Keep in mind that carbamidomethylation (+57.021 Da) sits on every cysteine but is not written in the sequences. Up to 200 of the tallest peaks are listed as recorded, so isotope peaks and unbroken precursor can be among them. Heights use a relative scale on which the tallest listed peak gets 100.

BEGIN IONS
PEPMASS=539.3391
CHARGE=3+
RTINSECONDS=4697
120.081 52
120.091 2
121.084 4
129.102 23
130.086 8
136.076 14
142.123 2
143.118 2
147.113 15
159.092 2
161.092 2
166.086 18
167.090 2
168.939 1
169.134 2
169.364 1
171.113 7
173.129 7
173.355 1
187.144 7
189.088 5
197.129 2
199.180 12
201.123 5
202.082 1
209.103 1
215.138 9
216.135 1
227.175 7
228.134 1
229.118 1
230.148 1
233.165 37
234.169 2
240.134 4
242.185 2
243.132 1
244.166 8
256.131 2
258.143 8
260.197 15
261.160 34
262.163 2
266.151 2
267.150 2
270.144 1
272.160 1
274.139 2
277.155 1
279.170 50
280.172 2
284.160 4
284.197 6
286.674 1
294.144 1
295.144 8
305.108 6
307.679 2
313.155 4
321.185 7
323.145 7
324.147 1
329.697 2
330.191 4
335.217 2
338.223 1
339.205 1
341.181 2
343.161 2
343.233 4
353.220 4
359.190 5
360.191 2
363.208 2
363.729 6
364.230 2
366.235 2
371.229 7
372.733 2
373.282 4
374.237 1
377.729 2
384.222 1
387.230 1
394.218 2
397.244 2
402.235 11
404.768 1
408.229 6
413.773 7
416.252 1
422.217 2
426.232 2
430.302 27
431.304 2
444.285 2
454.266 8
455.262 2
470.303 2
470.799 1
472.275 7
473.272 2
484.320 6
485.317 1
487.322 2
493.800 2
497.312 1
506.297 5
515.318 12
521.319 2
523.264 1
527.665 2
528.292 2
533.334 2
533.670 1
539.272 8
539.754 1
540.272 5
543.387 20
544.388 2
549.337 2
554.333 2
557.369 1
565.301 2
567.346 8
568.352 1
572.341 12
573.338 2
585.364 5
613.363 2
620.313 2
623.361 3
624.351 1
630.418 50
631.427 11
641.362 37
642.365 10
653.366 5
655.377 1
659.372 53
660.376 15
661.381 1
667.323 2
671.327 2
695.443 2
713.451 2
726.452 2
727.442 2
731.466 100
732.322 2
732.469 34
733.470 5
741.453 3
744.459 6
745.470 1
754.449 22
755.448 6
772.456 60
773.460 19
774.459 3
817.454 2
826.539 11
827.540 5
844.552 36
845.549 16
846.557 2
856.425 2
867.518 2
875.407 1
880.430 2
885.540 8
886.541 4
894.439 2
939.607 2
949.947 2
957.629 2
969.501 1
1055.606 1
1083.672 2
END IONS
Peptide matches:
  KSSVIGSILTSLGLLK (very strong, 99%)
Mods: none | Calculated monoisotopic mass: 1614.9920 Da | Precursor mass error: +2.1 ppm | Matched intensity: 65% | Bond coverage: 14 of 15 | Protein's organism: Psylliodes chrysocephalus
Peak annotations: 731.466 y(7), 772.456 b(8), 659.372 b(7), 630.418 y(6), 641.362 b(7)-H2O, 844.552 y(8), 732.469 y(7) 13C, 430.302 y(4), 129.102 y(1)-H2O, 754.449 b(8)-H2O, 543.387 y(5), 773.460 b(8) 13C, 845.549 y(8) 13C, 260.197 y(2), 147.113 y(1), 660.376 b(7) 13C, 572.341 b(6), 199.180 internal-IL-CO, 515.318 b(5), 826.539 y(8)-H2O, 631.427 y(6) 13C, 402.235 b(4), 642.365 b(7)-H2O 13C, 215.138 internal-LT, 258.143 internal-IGS, 885.540 b(9), 130.086 y(1)-NH3, 187.144 y(3)++, 173.129 internal-SI-CO, 371.229 internal-IGSI, 413.773 y(8)-H2O++, 321.185 b(7)-H2O++, 227.175 internal-IL, 171.113 internal-IG, 755.448 b(8)-H2O 13C, 284.197 internal-LGL, 744.459 y(15)++, 827.540 y(8)-H2O 13C, 359.190 internal-TSLG, 733.470 y(7) 13C2, 201.123 internal-SI, 189.088 internal-TS, 330.191 b(7)++, 240.134 internal-IGS-H2O, 886.541 b(9) 13C, 373.282 y(3), 774.459 b(8) 13C2, 274.139 internal-SSV, 143.118 internal-IG-CO, 197.129 internal-LT-H2O, 544.388 y(5) 13C, 1083.672 y(11)-H2O, 487.322 a(5), 366.235 y(7)++, 256.131 internal-SSV-H2O, 613.363 b(13)-H2O++, 726.452 b(15)-H2O++, 493.800 b(10)++, 161.092 internal-TS-CO, 377.729 b(8)-H2O++, 431.304 y(4) 13C, 533.334 p-H2O+++, 713.451 y(7)-H2O, 846.557 y(8) 13C2, 242.185 y(2)-H2O, 957.629 y(9), 554.333 b(6)-H2O, 360.191 internal-TSLG 13C, 1055.606 b(11)-H2O, 533.670 p-H2O+++ 13C, 497.312 b(5)-H2O, 661.381 b(7) 13C2, 216.135 b(2), 286.674 b(6)++, 384.222 b(4)-H2O, 374.237 a(4)

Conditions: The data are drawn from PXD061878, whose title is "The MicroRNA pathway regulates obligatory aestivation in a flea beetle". The sample is from Psylliodes chrysocephalus. Experimental condition: material: whole body, adult females (pool of 4). The protein sample was treated with trypsin for digestion. Acquired on Q Exactive with HCD.